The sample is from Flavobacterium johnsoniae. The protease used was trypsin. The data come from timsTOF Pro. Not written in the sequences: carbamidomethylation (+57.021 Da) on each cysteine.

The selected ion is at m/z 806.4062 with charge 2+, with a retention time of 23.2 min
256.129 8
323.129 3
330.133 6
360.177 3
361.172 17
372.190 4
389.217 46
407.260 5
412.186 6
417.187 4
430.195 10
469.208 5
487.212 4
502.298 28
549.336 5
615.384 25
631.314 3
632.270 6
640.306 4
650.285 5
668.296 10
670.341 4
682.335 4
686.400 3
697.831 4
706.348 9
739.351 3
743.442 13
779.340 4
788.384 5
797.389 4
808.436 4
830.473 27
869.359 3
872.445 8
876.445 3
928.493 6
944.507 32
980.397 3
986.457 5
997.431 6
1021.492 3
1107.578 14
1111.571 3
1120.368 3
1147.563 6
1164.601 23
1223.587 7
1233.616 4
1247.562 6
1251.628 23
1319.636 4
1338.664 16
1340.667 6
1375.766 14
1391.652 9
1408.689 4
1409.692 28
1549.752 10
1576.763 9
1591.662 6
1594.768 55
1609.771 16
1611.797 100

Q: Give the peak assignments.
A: y4 = 389.22 | y5 +I = 502.30 | y6 +L = 615.38 | y7 +Q = 743.44 | y8 +S = 830.47 | y9 +N = 944.51 | y10 +Y = 1107.58 | y11 +G = 1164.60 | y12 +S = 1251.63 | y13 +S = 1338.66 | y14 +A = 1409.69 | b4 = 361.17 | b7 +SGY = 668.30 | b9 +NS = 869.36 | b10 +Q = 997.43 | b12 +LI = 1223.59 | b14 +NA = 1408.69 | y4-NH3 = 372.19 | y11-NH3 = 1147.56 | y12-H2O = 1233.62 | b3-H2O = 256.13 | b5-H2O = 430.20 | b6-H2O = 487.21 | b7-H2O = 650.29 | b10-NH3 = 980.40 | b13-H2O = 1319.64 | b14-NH3 = 1391.65 | parent-H2O(2+) = 797.39 | parent = 1611.80

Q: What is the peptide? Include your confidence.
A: TTASSGYNSQLINAGK
Confidence: confident
Lower-ranked matches: none close

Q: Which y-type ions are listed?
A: y4, y5, y6, y7, y8, y9, y10, y11, y12, y13 and y14.

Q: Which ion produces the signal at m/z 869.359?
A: The peak at m/z 869.359 comes from b9, that is, the first 9 residues (TTASSGYNS), charge 1+.